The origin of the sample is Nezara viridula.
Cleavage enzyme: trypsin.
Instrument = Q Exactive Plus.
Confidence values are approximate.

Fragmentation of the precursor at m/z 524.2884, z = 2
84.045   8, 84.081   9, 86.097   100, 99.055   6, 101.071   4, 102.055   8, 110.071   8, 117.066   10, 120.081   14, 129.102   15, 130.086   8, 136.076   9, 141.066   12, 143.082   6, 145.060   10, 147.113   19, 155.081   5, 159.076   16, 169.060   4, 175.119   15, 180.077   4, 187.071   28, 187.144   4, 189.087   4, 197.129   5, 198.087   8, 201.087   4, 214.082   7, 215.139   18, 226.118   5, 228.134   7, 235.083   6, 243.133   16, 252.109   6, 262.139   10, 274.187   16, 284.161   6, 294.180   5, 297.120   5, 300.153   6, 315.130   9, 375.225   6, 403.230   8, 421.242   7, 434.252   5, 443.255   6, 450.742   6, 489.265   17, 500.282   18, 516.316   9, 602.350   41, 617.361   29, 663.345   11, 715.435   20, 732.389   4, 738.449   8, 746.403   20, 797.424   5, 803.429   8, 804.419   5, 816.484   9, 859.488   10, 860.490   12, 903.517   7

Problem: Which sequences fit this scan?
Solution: GSSTILNLDK
Probability correct: 99%

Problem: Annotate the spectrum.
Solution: 147.113: y1 | 262.139: y2 | 375.225: y3 | 489.265: y4 | 602.350: y5 | 715.435: y6 | 816.484: y7 | 903.517: y8 | 145.060: b2 | 129.102: y1-H2O | 130.086: y1-NH3 | 443.255: y8-H2O^2 | 214.082: b3-H2O | 315.130: b4-H2O | 117.066: a2 | 84.081: imm K-NH3 | 86.097: imm L/I

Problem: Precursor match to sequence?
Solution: m/z calculated: 524.2877. Resulting error: +1.4 ppm.

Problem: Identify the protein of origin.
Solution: Laminin subunit alpha (NEZAVI_LOCUS2891, A0A9P0GY12), residues 2833 to 2842.